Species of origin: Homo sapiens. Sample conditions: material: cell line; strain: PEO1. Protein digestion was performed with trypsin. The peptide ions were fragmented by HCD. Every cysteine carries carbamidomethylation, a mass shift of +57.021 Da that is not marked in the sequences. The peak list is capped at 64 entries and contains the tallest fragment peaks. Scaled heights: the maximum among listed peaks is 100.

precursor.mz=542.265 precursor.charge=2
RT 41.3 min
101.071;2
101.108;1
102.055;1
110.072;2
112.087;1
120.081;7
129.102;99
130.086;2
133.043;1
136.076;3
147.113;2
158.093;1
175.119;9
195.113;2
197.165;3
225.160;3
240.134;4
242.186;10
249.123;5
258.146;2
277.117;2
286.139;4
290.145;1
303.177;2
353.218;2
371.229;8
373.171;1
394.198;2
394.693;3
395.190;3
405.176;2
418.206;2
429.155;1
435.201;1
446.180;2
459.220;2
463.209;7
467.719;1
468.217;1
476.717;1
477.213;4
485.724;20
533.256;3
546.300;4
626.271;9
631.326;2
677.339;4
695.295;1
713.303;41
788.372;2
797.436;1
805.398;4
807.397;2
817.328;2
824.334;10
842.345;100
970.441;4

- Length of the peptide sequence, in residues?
  A total of 8 residues.

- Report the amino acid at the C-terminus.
  Residue: arginine (R).

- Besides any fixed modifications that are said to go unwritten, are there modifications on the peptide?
  The answer is no.

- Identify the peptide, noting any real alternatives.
  LKESYCQR
Estimated confidence: secure
Alternative assignments: n/a

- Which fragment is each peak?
  842.345 y6 | 713.303 y5 | 485.724 y7²⁺ | 824.334 y6-H2O | 242.186 b2 | 175.119 y1 | 626.271 y4 | 371.229 b3 | 463.209 y3 | 970.441 y7 | 477.213 y7-NH3²⁺ | 240.134 int(KE-H2O) | 225.160 b2-NH3 | 533.256 precursor-H2O²⁺ | 136.076 Y immonium | 446.180 y3-NH3 | 101.071 Q immonium | 353.218 b3-H2O | 303.177 y2 | 258.146 int(KE) | 133.043 C(cam) immonium | 158.093 y1-NH3 | 112.087 R-NH3 immonium | 476.717 y7-H2O²⁺ | 102.055 E immonium | 101.108 K immonium | 695.295 y5-H2O
Probably mixed in: FEQMKQDR, 2+, precursor 541.26. Ions: 277.117 b2 | 290.145 y2 | 405.176 b3 | 418.206 y3 | 546.300 y4 | 677.339 y5 | 805.398 y6